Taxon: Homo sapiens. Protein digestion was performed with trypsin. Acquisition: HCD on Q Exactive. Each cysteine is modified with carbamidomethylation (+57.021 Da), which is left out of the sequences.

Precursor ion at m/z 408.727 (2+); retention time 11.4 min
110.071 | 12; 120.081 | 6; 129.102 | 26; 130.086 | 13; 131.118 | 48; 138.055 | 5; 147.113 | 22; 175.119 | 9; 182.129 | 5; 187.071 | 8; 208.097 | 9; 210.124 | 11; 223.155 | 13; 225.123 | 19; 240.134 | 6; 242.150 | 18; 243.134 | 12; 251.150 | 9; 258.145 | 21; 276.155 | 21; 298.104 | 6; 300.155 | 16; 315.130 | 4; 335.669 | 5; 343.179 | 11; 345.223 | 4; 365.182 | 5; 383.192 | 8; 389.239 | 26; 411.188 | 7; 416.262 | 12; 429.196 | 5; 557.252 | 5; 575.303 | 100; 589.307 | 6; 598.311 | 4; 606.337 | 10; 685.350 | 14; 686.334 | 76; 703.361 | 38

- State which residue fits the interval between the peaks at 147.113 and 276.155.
  Gap of 129.042 observed, consistent with residue mass 129.043 for glutamate (E).

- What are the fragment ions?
  147.113 = y1 +K; 276.155 = y2 +E; 389.239 = y3 +L; 575.303 = y5 +GE; 703.361 = y6 +Q; 242.150 = b2 +LQ; 129.102 = y1-H2O; 130.086 = y1-NH3; 258.145 = y2-H2O; 685.350 = y6-H2O; 686.334 = y6-NH3; 343.179 = y6-H2O 2+; 225.123 = b2-NH3; 411.188 = b4-NH3; 187.071 = int GE; 243.134 = int EL; 300.155 = int GEL; 315.130 = int QGE; 429.196 = int GELE

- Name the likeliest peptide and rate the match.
  LQGELEK
P(correct): 98%